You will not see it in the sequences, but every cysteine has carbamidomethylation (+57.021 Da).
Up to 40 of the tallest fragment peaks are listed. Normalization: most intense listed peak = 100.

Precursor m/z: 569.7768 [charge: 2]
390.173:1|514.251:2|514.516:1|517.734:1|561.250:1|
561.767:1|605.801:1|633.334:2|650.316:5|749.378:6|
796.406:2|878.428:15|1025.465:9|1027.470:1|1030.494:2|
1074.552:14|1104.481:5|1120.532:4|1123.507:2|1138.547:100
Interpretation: LM[+15.9949]EVCK[+86.0368]EK
Match confidence: 80%
Also possible: LM[+15.9949]EVCKEK[+86.0368] (5%)
Organism: Mus musculus
Precursor neutral mass: 1137.539 Da
What each peak is (top candidate):
390.173:1 b3|514.251:2 unassigned|514.516:1 unassigned|517.734:1 unassigned|561.250:1 unassigned|
561.767:1 unassigned|605.801:1 unassigned|633.334:2 unassigned|650.316:5 y4|749.378:6 y5|
796.406:2 unassigned|878.428:15 y6|1025.465:9 y7|1027.470:1 unassigned|1030.494:2 unassigned|
1074.552:14 unassigned|1104.481:5 unassigned|1120.532:4 unassigned|1123.507:2 unassigned|1138.547:100 prec

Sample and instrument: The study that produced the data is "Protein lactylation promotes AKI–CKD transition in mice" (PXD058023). The material is from Mus musculus. The sample: material: kidney. Digest: trypsin. The instrument in this experiment was timsTOF Pro. Fragment m/z values are singly charged equivalents where a charge could be assigned, and as recorded otherwise.